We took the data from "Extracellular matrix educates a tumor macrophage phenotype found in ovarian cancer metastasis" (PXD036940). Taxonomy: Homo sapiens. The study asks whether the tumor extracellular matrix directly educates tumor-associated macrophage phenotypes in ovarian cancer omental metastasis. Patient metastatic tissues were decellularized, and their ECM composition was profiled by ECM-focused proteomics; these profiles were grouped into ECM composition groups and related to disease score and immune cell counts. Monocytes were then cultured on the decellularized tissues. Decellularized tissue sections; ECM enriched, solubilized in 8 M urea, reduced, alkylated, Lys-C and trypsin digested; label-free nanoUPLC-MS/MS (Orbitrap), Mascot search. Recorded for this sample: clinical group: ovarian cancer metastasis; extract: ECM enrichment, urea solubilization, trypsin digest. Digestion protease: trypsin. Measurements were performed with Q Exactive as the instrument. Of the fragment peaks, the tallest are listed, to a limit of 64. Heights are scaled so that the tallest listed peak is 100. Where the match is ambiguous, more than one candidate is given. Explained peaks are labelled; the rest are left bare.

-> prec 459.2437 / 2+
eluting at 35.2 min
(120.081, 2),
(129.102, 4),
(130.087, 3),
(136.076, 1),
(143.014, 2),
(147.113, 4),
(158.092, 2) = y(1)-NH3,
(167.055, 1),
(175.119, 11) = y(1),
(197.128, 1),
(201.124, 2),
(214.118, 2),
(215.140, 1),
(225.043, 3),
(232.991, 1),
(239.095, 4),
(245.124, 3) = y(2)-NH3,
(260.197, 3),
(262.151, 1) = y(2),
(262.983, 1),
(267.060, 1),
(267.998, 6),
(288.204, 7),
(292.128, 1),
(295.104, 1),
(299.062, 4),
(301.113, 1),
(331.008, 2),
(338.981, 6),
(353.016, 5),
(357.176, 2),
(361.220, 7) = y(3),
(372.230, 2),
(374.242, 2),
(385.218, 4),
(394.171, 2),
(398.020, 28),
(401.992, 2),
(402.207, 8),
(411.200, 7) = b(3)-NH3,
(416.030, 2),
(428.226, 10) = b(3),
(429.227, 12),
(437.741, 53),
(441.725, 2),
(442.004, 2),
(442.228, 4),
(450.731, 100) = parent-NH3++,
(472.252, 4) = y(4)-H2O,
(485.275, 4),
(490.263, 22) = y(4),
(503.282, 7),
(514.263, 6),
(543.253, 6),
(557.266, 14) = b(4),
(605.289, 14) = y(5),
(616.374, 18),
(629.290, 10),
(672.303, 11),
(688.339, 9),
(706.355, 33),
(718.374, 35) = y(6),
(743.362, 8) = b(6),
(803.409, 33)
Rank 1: (carb)-RLDEVSR - 85%
PTMs: carbamylation on the N-terminus
Chemical formula: C36H64N14O14
Calculated monoisotopic mass: 916.4726 Da
Precursor error: +0.2 ppm
Intensity explained: 42%
Bonds covered: 6 of 6
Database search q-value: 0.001
From protein: Ribosome-binding protein 1 (RRBP1, Q9P2E9)
Location: 883-889
Residues whose order the peaks leave open: none